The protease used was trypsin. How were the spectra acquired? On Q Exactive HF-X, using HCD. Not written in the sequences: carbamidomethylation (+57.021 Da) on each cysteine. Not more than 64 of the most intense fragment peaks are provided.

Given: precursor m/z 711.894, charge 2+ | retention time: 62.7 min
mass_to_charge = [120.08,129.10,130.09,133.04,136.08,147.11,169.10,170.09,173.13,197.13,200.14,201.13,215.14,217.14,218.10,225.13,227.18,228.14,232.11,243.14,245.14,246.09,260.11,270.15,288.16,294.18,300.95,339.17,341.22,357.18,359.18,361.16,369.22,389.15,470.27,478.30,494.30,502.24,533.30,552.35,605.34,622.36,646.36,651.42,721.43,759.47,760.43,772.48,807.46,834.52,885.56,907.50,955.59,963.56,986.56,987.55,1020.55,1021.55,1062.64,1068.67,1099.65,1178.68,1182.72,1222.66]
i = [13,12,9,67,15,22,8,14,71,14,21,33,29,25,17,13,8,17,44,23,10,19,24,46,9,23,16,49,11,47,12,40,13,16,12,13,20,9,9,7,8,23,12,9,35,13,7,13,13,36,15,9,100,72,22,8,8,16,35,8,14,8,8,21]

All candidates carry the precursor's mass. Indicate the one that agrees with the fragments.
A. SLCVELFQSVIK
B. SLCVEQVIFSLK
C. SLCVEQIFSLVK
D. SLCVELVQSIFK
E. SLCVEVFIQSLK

Option D: SLCVELVQSIFK. The matched b and y ions number 8 for A, 8 for B, 7 for C, 11 for D and 7 for E.

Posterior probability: 99%
Matched peaks: 120.08 immonium F; 129.10 y1-H2O; 130.09 y1-NH3; 133.04 immonium C(cam); 147.11 y1; 173.13 a2; 201.13 b2; 294.18 y2; 341.22 int LVQ; 361.16 b3; 389.15 int CVE; 470.27 int ELVQ; 494.30 y4; 502.24 int LCVE; 605.34 y5-NH3; 622.36 y5; 721.43 y6; 834.52 y7; 963.56 y8; 1062.64 y9; 1222.66 y10